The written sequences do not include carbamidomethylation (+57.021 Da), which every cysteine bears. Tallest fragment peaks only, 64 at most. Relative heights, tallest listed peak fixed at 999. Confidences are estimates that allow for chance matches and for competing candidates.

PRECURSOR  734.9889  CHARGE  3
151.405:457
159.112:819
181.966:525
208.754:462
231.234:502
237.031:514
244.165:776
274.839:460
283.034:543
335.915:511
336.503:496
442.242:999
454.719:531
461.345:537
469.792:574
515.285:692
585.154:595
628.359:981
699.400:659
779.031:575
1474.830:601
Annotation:
244.165  y2 +PK
515.285  y5 +AAE
628.359  y6 +L
699.400  y7 +A
Sequence: KPAPEEEM[+15.9949]DDCDAALAAEPK 0.60

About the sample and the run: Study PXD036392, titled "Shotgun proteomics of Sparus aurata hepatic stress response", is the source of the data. The sample analysed here came from Sparus aurata. The sample: material: liver; trial: net handling; time: 45 days. Digested with trypsin. Acquired on Q Exactive.